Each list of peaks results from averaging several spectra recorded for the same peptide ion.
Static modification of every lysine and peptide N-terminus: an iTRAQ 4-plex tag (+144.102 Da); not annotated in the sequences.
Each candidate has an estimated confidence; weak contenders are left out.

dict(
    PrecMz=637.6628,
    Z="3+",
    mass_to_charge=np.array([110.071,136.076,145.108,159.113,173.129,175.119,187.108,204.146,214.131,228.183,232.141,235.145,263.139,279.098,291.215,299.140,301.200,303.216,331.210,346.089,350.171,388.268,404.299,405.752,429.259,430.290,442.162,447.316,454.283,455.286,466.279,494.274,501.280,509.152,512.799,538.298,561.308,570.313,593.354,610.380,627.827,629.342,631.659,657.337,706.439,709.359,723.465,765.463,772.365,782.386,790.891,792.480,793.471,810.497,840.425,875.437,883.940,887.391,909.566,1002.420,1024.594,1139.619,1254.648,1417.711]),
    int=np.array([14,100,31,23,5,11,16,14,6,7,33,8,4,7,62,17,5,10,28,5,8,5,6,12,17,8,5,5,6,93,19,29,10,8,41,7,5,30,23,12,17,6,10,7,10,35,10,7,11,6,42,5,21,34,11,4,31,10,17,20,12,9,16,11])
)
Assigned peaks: 291.215 y1, 447.316 y2, 610.380 y3, 723.465 y4, 810.497 y5, 405.752 y5(2+), 909.566 y6, 455.286 y6(2+), 1024.594 y7, 512.799 y7(2+), 1139.619 y8, 570.313 y8(2+), 1254.648 y9, 627.827 y9(2+), 1417.711 y10, 709.359 y10(2+), 790.891 y11(2+), 840.425 y12(2+), 232.141 b1, 331.210 b2, 494.274 b3, 657.337 b4, 772.365 b5, 887.391 b6, 1002.420 b7, 430.290 y2-NH3, 593.354 y3-NH3, 706.439 y4-NH3, 792.480 y5-H2O, 793.471 y5-NH3, 561.308 y8-H2O(2+), 204.146 a1, 303.216 a2, 466.279 a3, 629.342 a4, 631.659 precursor-H2O(3+), 159.113 VS-CO internal, 187.108 VS internal, 235.145 VY-CO internal, 263.139 VY internal, 279.098 YD internal, 346.089 DDD internal, 442.162 YYD internal, 509.152 YDDD internal, 136.076 imm(Y), 145.108 cleaved tag
Top hit: SVYYDDDVSLYRK 0.99
Elemental formula: C81[13C]6H131N19[15N]2O27; Source protein: High molecular weight rhoptry protein 2 (RhopH2, C0H571)

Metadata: Taxon: Plasmodium falciparum. Precursor fragmentation: HCD.